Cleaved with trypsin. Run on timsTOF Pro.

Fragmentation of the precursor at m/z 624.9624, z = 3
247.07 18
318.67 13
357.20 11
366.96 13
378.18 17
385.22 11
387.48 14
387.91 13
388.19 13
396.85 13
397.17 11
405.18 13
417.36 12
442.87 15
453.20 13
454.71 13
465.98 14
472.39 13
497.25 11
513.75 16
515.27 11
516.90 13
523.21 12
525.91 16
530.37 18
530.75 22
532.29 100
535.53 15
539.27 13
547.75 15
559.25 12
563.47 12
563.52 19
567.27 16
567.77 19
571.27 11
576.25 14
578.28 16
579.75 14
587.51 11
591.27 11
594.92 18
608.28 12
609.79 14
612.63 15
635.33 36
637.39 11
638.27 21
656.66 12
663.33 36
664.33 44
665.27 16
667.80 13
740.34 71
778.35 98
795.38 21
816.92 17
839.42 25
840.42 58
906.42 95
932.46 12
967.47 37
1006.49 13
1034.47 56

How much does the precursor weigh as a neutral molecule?
It is 1871.865 Da, since (m/z − 1.00728) × 3 gives that value.

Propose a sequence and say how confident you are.
LRDFMDQQVDSYIDK
Est. probability: 99%
Close rivals: none

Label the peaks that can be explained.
{"740.34": "y6", "839.42": "y7", "967.47": "y8", "385.22": "b3", "532.29": "b4", "663.33": "b5", "778.35": "b6", "906.42": "b7", "1034.47": "b8", "567.27": "b9^2", "635.33": "a5", "247.07": "internal MD", "567.77": "b9^2+i"}

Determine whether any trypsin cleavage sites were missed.
Yes, 1; the enzyme did not cut after R2.